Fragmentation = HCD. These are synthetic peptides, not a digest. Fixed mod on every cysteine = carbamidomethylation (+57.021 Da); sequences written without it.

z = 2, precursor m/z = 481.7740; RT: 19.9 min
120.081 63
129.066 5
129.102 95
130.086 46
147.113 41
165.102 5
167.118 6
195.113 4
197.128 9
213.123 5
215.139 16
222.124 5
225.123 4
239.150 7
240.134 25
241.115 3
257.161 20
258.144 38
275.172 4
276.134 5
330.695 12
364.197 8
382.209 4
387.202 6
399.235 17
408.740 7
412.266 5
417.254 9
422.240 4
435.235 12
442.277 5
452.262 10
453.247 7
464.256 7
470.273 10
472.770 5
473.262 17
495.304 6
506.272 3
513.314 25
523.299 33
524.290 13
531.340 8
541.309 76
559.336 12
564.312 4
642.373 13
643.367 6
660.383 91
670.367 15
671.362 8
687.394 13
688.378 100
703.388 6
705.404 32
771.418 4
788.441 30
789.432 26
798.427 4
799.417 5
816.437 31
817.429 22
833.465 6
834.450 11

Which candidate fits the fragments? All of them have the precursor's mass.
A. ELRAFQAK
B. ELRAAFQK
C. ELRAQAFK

B: ELRAAFQK. Series b and y, matched ions: 6 for A, 10 for B and 6 for C.

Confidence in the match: secure, 99%
Identified fragments: 688.378 b6; 129.102 y1-H2O; 660.383 a6; 541.309 b5; 120.081 immonium F; 130.086 y1-NH3; 147.113 y1; 258.144 y2-NH3; 523.299 b5-H2O; 816.437 b7; 788.441 a7; 513.314 a5; 257.161 y2-H2O; 399.235 b3; 473.262 parent-NH3 2+; 215.139 a2; 670.367 b6-H2O; 470.273 b4; 452.262 b4-H2O; 417.254 y7 2+; 408.740 y7-NH3 2+; 453.247 b4-NH3; 703.388 y6-NH3; 442.277 a4; 276.134 FQ internal; 799.417 b7-NH3; 412.266 LRAA internal; 472.770 parent-H2O 2+; 225.123 b2-H2O; 275.172 y2; 382.209 b3-NH3; 798.427 b7-H2O; 422.240 y3; 564.312 y5